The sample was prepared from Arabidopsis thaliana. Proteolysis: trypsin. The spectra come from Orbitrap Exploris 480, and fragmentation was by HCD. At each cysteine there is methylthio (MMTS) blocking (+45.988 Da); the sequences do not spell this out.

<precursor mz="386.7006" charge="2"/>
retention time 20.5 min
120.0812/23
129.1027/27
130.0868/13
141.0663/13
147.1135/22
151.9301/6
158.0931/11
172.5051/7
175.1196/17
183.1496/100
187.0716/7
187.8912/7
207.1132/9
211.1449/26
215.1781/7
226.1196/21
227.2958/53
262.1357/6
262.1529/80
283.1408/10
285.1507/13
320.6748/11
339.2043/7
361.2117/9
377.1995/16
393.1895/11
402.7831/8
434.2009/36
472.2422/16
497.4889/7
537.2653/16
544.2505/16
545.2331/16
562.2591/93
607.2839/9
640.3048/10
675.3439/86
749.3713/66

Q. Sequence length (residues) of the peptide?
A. It contains 7 residues.

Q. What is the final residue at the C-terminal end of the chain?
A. Arginine, R.

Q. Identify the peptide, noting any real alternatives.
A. PLQGDSR
Assignment confidence: confident

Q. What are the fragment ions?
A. 175.1196 y1 +R, 262.1529 y2 +S, 434.2009 y4 +GD, 562.2591 y5 +Q, 675.3439 y6 +L, 211.1449 b2 +PL, 339.2043 b3 +Q, 158.0931 y1-NH3, 544.2505 y5-H2O, 545.2331 y5-NH3, 183.1496 a2

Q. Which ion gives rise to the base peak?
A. Identity of m/z 183.1496: a2 - the first 2 residues (PL), charge 1+, minus CO.